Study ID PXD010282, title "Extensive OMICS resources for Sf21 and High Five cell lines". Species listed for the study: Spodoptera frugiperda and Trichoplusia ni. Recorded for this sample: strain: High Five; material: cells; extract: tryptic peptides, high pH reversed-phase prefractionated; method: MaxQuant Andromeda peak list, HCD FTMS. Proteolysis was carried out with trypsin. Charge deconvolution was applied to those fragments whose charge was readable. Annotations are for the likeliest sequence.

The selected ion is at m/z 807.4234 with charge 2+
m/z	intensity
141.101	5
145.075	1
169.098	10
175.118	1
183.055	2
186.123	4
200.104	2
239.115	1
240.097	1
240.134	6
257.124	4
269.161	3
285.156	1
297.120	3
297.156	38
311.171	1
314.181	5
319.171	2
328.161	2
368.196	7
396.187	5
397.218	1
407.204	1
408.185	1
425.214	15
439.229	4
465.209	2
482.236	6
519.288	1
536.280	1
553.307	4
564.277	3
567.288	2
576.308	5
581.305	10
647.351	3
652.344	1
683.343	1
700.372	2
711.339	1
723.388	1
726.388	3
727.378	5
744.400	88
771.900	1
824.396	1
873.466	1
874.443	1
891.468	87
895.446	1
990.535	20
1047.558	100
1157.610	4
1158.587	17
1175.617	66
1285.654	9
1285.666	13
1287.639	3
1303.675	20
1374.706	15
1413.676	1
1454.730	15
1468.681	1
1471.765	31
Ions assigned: 175.118 y1 +R, 319.171 y3 +GS, 519.288 y5 +SL, 576.308 y6 +G, 647.351 y7 +A, 744.400 y8 +P, 891.468 y9 +F, 990.535 y10 +V, 1047.558 y11 +G, 1175.617 y12 +Q, 1303.675 y13 +Q, 652.344 y13++, 1374.706 y14 +A, 1471.765 y15 +P, 771.900 y16++ +A, 240.134 b3 +AAP, 311.171 b4 +A, 439.229 b5 +Q, 567.288 b6 +Q, 726.388 y8-H2O, 727.378 y8-NH3, 874.443 y9-NH3, 1157.610 y12-H2O, 1158.587 y12-NH3, 1285.666 y13-H2O, 1454.730 y15-NH3, 141.101 internal AP-CO, 169.098 internal AP, 200.104 internal AQ, 257.124 internal QQ, 285.156 internal QGV, 297.156 internal PAQ, 328.161 internal AQQ, 368.196 internal APAQ, 425.214 internal PAQQ, 482.236 internal PAQQG, 581.305 internal PAQQGV
Match: AAPAQQGVFPAGSLGSR
Estimated confidence: 0.99
Other possibilities: none
Calculated monoisotopic mass: 1612.8322 Da
Error: +0.1 ppm
Share of listed intensity explained: 91%
Bonds covered: 14 of 16
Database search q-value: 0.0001
Species: Trichoplusia ni